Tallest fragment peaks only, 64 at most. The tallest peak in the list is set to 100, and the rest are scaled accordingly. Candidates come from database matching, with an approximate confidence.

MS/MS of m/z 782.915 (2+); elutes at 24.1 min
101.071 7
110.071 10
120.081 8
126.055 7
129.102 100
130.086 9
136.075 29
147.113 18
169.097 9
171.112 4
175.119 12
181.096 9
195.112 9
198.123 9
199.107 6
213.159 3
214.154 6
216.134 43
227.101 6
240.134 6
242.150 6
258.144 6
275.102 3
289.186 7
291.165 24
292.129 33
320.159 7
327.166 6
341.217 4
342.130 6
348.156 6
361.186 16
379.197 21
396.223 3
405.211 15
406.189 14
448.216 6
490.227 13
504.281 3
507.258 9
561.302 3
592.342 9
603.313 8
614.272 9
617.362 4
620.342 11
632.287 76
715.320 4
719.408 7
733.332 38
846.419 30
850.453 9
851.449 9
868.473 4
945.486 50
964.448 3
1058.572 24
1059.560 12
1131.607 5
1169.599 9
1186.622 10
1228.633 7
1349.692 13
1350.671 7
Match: SKYQIVITPEDGSK
Assignment confidence: 0.99
Modifications: none
Elemental formula: C69H113N17O24
Matched intensity: 79%
Bond coverage: 10 of 13
From protein: Isopropylmalate dehydrogenase-like domain-containing protein (PCOR1329_LOCUS9169, A0ABN9Q9L2)
Location: 163-176
Marked peaks: [(101.07, "imm. Q"), (129.10, "y_1-H2O+"), (130.09, "y_1-NH3+"), (136.08, "imm. Y"), (147.11, "y_1+"), (198.12, "b_2-H2O+"), (199.11, "b_2-NH3+"), (213.16, "int(IV)"), (214.15, "int(QI-CO)"), (216.13, "b_2+"), (227.10, "int(PE)"), (242.15, "int(QI)"), (291.17, "y_3+"), (292.13, "int(YQ)"), (341.22, "int(QIV)"), (342.13, "int(PED)"), (361.19, "b_3-H2O+"), (379.20, "b_3+"), (405.21, "int(YQI)"), (406.19, "y_4+"), (490.23, "b_4-NH3+"), (504.28, "int(YQIV)"), (507.26, "b_4+"), (592.34, "a_5+"), (603.31, "b_5-NH3+"), (614.27, "y_6-H2O+"), (620.34, "b_5+"), (632.29, "y_6+"), (715.32, "y_7-H2O+"), (719.41, "b_6+"), (733.33, "y_7+"), (846.42, "y_8+"), (945.49, "y_9+"), (1058.57, "y_10+"), (1169.60, "y_11-NH3+"), (1186.62, "y_11+"), (1349.69, "y_12+")]

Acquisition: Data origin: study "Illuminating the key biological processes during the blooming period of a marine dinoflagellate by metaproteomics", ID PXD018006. The origin of the sample is Prorocentrum donghaiense. Experimental condition: material: cells (field phytoplankton); setting: coastal sea, dinoflagellate bloom area; extract: tryptic peptides, high-pH reversed-phase fraction. Protease: trypsin. Acquisition details: instrument Q Exactive HF, fragmentation HCD.